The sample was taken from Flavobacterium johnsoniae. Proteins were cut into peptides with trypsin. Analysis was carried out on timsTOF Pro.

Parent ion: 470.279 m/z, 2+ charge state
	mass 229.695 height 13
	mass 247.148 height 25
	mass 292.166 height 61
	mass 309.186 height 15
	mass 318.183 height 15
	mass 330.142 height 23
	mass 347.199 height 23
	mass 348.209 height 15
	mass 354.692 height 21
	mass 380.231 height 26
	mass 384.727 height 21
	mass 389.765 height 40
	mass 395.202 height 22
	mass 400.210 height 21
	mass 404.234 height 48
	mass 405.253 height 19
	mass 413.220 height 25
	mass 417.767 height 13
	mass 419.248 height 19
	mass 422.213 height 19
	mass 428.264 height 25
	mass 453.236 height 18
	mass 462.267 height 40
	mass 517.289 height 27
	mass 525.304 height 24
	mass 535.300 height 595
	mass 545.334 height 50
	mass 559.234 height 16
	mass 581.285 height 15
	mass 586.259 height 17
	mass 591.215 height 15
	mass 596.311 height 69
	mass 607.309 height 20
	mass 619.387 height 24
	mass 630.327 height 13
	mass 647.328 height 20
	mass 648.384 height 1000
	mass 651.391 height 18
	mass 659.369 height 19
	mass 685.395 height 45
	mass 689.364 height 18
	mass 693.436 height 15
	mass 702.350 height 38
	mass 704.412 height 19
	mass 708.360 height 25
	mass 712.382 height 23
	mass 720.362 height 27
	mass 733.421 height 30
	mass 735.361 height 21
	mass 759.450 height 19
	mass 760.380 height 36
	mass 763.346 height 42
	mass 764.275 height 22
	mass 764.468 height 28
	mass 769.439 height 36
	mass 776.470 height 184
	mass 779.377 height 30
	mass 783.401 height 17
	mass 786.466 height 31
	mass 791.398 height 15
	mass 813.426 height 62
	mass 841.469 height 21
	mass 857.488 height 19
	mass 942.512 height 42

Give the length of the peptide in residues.
A total of 8 residues.

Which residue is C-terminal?
The residue is arginine (R).

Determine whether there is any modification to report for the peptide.
Negative.

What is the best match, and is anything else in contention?
YKIGGFVR
Match probability: 90%

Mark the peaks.
535.300: y5, 648.384: y6, 776.470: y7, 292.166: b2, 405.253: b3, 462.267: b4, 404.234: y3-NH3, 759.450: y7-NH3, 380.231: y7-NH3++

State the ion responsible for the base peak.
The peak at m/z 648.384 is y6: the last 6 residues (IGGFVR), charge 1+.